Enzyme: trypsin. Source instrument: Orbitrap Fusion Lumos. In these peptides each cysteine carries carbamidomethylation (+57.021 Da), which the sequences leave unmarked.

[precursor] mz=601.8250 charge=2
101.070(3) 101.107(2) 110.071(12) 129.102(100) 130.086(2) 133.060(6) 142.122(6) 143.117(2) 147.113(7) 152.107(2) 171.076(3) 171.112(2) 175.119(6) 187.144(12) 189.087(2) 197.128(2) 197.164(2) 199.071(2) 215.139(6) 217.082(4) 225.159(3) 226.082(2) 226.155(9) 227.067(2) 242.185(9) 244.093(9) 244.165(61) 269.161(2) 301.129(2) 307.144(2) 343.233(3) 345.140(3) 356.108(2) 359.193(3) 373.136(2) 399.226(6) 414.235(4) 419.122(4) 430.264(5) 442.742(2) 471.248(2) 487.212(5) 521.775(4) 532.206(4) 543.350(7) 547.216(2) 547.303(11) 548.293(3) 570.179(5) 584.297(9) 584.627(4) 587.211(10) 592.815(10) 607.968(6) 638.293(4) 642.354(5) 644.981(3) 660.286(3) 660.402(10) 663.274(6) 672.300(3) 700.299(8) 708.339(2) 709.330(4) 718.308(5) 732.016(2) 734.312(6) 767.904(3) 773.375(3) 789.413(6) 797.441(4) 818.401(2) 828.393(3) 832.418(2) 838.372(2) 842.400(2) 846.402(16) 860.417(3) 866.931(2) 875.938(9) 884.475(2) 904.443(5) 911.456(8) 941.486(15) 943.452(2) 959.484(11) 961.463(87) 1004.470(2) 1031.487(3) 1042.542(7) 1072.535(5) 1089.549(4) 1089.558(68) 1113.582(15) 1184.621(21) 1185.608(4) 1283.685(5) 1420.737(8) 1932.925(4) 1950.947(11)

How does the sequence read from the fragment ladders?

Precursor: m/z 601.8250; charge: 2+; neutral mass: 1201.635 Da.

y ions in order from the C-terminus, measured from water plus a proton (19.018):
y1 147.113: +128.095 = K
y2 244.165: +97.052 = P
y3 343.233: +99.068 = V
y4 430.264: +87.031 = S
y5 543.350: +113.086 = L/I
y7 789.413: +246.063 = a gap consistent with D + M
y8 904.443: +115.030 = D
y9 961.463: +57.020 = G
y10 1089.558: +128.095 = K
Gap from the last y ion to MH+: 113.08 = L/I

b series, N-terminal residue first, counted from a proton (1.007):
b2 242.185: +241.178 = a gap consistent with K + L/I
b4 414.235: +172.050 = a gap consistent with D + G
b 860.417: +446.182 = a gap of unknown composition
b 959.484: +99.067 = V
The gap from the last b ion to the whole peptide (MH+, less water) is 225.15, which corresponds to a gap consistent with K + P

The steps fix LKGD<246.063>LSVPK, where a mass stands for residues that they leave open. Leu and Ile weigh the same, so both are written L.

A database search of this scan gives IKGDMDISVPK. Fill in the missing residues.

246.063 = MD (calculated 246.067)
Peptide mass: 1201.638 Da (calculated).

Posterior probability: 99%
Annotation: [(101.107, "immonium K"), (129.102, "y1-H2O"), (130.086, "y1-NH3"), (147.113, "y1"), (225.159, "b2-NH3"), (226.155, "y2-H2O"), (242.185, "b2"), (244.165, "y2"), (343.233, "y3"), (414.235, "b4"), (419.122, "int(GDMD)"), (430.264, "y4"), (543.350, "y5"), (592.815, "precursor-H2O²⁺"), (789.413, "y7"), (832.418, "a8"), (842.400, "b8-H2O"), (860.417, "b8"), (904.443, "y8"), (943.452, "y9-H2O"), (959.484, "b9"), (961.463, "y9"), (1072.535, "y10-NH3"), (1089.558, "y10")]